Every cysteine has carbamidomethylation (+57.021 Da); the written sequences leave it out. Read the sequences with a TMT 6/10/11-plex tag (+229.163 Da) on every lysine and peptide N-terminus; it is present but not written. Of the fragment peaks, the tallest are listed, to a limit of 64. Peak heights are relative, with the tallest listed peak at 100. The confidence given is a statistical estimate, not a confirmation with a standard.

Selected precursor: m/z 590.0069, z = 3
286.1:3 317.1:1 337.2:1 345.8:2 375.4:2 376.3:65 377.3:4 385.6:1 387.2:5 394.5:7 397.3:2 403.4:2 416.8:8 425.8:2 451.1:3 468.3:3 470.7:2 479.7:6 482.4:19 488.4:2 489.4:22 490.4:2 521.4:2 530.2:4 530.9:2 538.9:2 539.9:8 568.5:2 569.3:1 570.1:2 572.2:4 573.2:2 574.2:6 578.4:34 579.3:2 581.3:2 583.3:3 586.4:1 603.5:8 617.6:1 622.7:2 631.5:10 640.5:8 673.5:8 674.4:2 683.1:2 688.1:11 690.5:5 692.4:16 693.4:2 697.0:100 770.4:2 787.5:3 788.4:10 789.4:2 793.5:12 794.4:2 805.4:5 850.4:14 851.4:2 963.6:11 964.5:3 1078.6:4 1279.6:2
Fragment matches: 376.3 is y1, 489.4 is y2, 603.5 is y3, 690.5 is y4, 345.8 is y4^2, 805.4 is y5, 488.4 is y7^2, 692.4 is b3, 793.5 is b4, 850.4 is b5, 963.6 is b6, 482.4 is b6^2, 1078.6 is b7, 539.9 is b7^2, 583.3 is b8^2, 1279.6 is b9, 640.5 is b9^2, 697.0 is b10^2, 673.5 is y4-17, 787.5 is y5-18, 788.4 is y5-17, 416.8 is b5-18^2, 631.5 is b9-18^2, 688.1 is b10-18^2 or y10^2, 377.3 is y1 isotope, 490.4 is y2 isotope, 693.4 is b3 isotope, 789.4 is y5-17 isotope, 794.4 is b4 isotope, 851.4 is b5 isotope, 964.5 is b6 isotope
Proposed peptide: YWITGLDSNLK
Match confidence: near certain, 99%
PTMs: only the fixed ones | Error: +0.9 ppm | Bonds covered: 8 of 10 | Protein match: MAX gene-associated protein (MGA, Q8IWI9) | Position in protein: 110-120 | Species: Homo sapiens | Measured neutral mass: 1766.999 Da

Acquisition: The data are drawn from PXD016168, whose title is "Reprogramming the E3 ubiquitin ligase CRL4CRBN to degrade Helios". Species: Homo sapiens. The sample: run type: fraction series; strain: Jurkat; material: cells; health: T-cell acute lymphoblastic leukemia cell line; time: 4 hours; tmt channels: vehicle (DMSO) x3, ALV1 1 µM, ALV2 1 µM; fraction: 3. Cleaved with trypsin. Fragment spectra were generated by CID and measured on Orbitrap Fusion Lumos. The fragment scans are low resolution (about ±0.5 m/z).